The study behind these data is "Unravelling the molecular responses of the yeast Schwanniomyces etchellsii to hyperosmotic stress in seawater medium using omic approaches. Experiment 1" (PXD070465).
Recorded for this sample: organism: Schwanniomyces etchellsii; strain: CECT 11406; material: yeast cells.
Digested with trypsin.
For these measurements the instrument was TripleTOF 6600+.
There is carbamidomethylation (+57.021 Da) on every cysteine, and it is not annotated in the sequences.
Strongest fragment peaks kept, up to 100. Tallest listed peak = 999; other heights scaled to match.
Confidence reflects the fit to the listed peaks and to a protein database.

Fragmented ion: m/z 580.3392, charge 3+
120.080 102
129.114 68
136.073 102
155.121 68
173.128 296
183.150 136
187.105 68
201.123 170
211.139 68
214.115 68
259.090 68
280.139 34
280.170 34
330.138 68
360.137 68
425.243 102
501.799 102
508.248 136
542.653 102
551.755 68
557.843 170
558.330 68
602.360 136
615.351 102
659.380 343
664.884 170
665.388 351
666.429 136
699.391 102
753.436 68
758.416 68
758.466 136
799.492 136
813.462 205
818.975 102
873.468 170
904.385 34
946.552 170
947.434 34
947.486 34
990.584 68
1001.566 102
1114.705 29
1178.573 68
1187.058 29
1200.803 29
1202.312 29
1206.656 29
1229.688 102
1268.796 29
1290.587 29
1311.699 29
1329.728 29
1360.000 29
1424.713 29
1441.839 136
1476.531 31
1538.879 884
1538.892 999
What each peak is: [(602.360, "y5"), (659.380, "y6 +G"), (758.466, "y7 +V"), (873.468, "y8 +D"), (1001.566, "y9 +K"), (557.843, "y10++ +L"), (1229.688, "y11 +D"), (615.351, "y11++"), (664.884, "y12++ +V"), (1441.839, "y13 +L"), (1538.892, "y14 +P"), (813.462, "y15++ +S"), (201.123, "b2 +LS"), (280.170, "b3-H2O"), (1206.656, "b12-H2O"), (173.128, "a2"), (425.243, "int PLVD"), (129.114, "imm(R)")]
Assignment: LSPLVDLKDVGSLLNR (near certain)
Backbone bonds with an ion: 11 of 15
Order not shown by the fragments: S12-R16